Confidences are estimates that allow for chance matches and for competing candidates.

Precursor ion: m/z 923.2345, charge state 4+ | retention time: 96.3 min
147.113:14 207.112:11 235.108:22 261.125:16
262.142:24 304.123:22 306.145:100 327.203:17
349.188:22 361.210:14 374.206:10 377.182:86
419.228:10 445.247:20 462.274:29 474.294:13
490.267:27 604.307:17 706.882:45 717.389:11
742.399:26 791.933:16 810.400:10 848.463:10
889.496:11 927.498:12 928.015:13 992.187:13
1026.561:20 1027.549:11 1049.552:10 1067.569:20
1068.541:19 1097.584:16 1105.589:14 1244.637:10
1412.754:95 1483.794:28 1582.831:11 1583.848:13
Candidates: {"AAYALGGLGSGFASNKEELSALVAPAFAHTSQVLVDK": 0.90}
Elemental formula: C166H261N43O52
Theoretical neutral mass: 3688.9101 Da
Share of listed intensity explained: 82%
Bond coverage: 17 of 36
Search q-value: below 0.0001
From protein: Multifunctional protein CAD (CAD, A0AAA9SJJ8)
Location: 562-598
Observed mass: 3688.909 Da
Residues whose order the peaks leave open: A1-Y3, G9-L19, S20-A21, P25-F27, T30-V33
Peak labels: y1 +K 147.113 | y2 +D 262.142 | y3 +V 361.210 | y4 +L 474.294 | y8 889.496 | y8^2 445.247 | y9 +H 1026.561 | y10 +A 1097.584 | y13 +PAF 1412.754 | y13^2 706.882 | y14 +A 1483.794 | y14^2 742.399 | y15 +V 1582.831 | y15^2 791.933 | y16^2 +L 848.463 | y18^2 +SA 927.498 | y32^3 1067.569 | b3 +AAY 306.145 | b4 +A 377.182 | b5 +L 490.267 | b7 +GG 604.307 | b8 +L 717.389 | a4 349.188 | a5 462.274 | int AY-CO 207.112 | int AY 235.108 | int AYAL 419.228 | y15 isotope 1583.848

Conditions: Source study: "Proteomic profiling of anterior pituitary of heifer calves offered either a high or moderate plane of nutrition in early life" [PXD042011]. Organism of origin: Bos taurus. Conditions of this sample: material: anterior pituitary; time: 21 weeks of age. Proteolytic enzyme: trypsin. Acquisition details: instrument Q Exactive HF, fragmentation HCD.